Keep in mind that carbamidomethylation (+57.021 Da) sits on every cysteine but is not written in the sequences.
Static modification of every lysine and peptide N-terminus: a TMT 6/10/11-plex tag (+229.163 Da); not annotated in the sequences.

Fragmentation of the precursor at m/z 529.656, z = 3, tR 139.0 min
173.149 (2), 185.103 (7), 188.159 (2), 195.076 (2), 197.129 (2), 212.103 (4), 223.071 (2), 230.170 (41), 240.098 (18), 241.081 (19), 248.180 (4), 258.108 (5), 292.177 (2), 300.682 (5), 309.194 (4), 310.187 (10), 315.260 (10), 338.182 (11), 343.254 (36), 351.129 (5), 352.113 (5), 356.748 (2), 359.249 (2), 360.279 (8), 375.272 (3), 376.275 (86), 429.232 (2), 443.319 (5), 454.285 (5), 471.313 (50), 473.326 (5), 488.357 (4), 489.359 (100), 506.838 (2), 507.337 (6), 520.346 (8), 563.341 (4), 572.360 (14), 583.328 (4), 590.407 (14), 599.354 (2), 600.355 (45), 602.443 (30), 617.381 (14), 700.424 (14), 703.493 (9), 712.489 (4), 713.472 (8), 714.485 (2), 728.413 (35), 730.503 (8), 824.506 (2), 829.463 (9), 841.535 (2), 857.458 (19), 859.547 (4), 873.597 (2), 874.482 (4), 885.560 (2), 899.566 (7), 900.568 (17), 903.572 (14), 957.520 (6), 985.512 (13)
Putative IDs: {"LQEQEQLLK": 0.99}
Modifications: only the fixed ones; Formula: C65[13C]8H125N15[15N]2O21; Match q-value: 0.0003; Observed mass: 1585.946 Da
Peaks accounted for: {"intact tag": 230.170, "int QE-H2O": 240.098, "int QE": 258.108, "a1": 315.260, "b1": 343.254, "y1-NH3": 359.249, "y1": 376.275, "a2": 443.319, "b2-NH3": 454.285, "b2": 471.313, "y2": 489.359, "a3": 572.360, "b3-NH3": 583.328, "b3": 600.355, "y3": 602.443, "y4-H2O": 712.489, "y4-NH3": 713.472, "b4": 728.413, "y4": 730.503, "a5": 829.463, "y5-H2O": 841.535, "b5": 857.458, "y5": 859.547, "a6": 957.520, "b6": 985.512}

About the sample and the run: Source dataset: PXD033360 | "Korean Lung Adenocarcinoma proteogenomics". Source species: Homo sapiens. Experimental condition: material: lung tissue; clinical group: never-smoker lung adenocarcinoma without EGFR or ALK alteration; extract: tryptic peptides, high-pH reversed-phase fraction, global proteome; fraction: 14. Peptides were generated by digestion with trypsin. The fragmentation method was HCD, and the measurements were made on Q Exactive.